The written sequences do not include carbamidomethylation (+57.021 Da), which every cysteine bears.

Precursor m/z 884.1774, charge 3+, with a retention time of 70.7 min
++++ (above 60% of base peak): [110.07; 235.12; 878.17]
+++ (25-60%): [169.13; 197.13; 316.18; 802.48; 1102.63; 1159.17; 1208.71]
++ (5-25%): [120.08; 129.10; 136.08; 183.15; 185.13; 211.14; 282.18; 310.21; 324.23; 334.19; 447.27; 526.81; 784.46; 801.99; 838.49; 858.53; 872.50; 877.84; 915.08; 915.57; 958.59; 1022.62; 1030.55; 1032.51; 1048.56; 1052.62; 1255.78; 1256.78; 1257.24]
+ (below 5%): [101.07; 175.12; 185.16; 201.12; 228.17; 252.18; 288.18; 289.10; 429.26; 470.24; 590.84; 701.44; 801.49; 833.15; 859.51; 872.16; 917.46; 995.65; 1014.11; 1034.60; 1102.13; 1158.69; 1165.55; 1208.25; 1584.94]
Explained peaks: y1 (185.13), y2 (282.18), y6 (701.44), y7 (802.48), y8 (915.57), y9 (1052.62), y9 2+ (526.81), y10 2+ (590.84), y14 2+ (801.99), y15 2+ (858.53), y16 2+ (915.08), y17 2+ (958.59), y18 2+ (1022.62), y19 2+ (1102.63), y20 2+ (1159.17), y21 2+ (1208.71), y22 2+ (1257.24), y22 3+ (838.49), b2 (235.12), b3 (334.19), b4 (447.27), b9 (1048.56), b20 2+ (1102.13), y7-H2O (784.46), y9-H2O (1034.60), y14-H2O (1584.94), y18-NH3 2+ (1014.11), b3-H2O (316.18), b4-H2O (429.26), b8-H2O (917.46), b9-H2O (1030.55), p-H2O 3+ (878.17), PV-CO internal (169.13), LP-CO internal (183.15), PV internal (197.13), SL internal (201.12), LP internal (211.14), CQ internal (289.10), PVL internal (310.21), LLP internal (324.23), PVLC internal (470.24), imm Q (101.07), imm H (110.07)
Interpretation: HPVLCQSLLPILVQHITGPVR[Label:13C(6)15N(4)]PR[Label:13C(6)15N(4)], almost certain, 99%
Elemental formula: C107[13C]12H200N28[15N]8O29S
Calculated mass: 2649.5168 Da
Error: -2.4 ppm
Intensity explained: 86%
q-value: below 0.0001
Taxon: Homo sapiens
Order not shown by the fragments: P10-V13, G18-V20

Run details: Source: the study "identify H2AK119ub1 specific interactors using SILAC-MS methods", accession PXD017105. The sample was sourced from Homo sapiens. Recorded for this sample: strain: HEK293T; material: nuclear extract pull-down; extract: mononucleosome pull-down, in-gel digest; bait: H2AK119ub1 mononucleosome and unmodified H2A mononucleosome mixed. Protein digestion was performed with trypsin. Measured on Q Exactive (HCD).